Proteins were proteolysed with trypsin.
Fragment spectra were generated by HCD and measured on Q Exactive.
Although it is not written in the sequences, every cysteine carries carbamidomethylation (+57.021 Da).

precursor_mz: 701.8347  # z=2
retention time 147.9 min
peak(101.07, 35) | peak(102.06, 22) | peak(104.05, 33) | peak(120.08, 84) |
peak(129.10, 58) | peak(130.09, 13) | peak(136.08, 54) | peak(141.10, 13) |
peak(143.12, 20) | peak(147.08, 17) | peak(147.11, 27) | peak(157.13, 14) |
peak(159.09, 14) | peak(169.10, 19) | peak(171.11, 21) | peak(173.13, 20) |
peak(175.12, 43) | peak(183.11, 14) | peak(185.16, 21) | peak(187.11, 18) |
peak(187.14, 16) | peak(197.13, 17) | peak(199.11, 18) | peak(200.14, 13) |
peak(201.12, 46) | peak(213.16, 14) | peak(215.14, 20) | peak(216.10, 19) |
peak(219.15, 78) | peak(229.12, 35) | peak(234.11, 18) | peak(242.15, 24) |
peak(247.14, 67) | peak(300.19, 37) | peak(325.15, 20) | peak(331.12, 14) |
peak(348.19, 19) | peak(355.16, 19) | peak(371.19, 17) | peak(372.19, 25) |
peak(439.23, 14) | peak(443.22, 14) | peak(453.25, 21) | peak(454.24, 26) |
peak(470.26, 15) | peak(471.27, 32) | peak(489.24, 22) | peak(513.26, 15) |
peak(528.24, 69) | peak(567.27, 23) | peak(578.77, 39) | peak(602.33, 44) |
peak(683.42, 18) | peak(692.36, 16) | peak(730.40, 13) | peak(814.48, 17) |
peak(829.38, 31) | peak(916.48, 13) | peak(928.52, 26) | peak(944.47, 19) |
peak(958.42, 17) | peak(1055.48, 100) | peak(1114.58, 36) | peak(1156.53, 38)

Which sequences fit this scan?
FVTPEQFDTYR (confidence 99%)

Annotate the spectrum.
immonium Q (101.07) | immonium E (102.06) | immonium F (120.08) | immonium Y (136.08) | y1 (175.12) | a2 (219.15) | b2 (247.14) | b3 (348.19) | internal PEQ (355.16) | y3 (439.23) | y8^2 (528.24) | y9^2 (578.77) | y6 (829.38) | y7 (958.42) | y8 (1055.48) | y9 (1156.53)

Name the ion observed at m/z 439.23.
m/z 439.23 corresponds to y3, i.e. the last 3 residues (TYR), charge 1+.

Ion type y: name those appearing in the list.
y1, y3, y6, y7, y8 and y9.